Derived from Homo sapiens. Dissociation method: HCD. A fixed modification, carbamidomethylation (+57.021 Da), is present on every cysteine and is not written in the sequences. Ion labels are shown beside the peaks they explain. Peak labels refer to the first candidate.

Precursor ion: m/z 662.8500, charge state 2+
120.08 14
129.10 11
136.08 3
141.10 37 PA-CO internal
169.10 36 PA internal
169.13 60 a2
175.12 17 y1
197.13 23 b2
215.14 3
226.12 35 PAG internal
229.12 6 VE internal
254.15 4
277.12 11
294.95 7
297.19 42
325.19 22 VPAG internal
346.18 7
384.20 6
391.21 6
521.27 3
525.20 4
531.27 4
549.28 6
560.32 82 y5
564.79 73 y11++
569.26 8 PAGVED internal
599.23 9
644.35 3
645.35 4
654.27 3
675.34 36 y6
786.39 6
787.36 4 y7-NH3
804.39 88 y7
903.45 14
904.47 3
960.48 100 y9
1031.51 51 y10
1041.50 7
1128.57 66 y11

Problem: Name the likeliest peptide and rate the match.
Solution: PVPAGVEDGQTVR
Confidence: 99%

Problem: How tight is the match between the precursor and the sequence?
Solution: Theoretical m/z 662.8464; mass error +5.4 ppm.

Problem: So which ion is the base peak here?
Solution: mz=960.48; ion=y9; description=the last 9 residues (GVEDGQTVR), charge 1+

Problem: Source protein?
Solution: DnaJ homolog subfamily A member 3, mitochondrial (DNAJA3, Q96EY1), residues 307 to 319.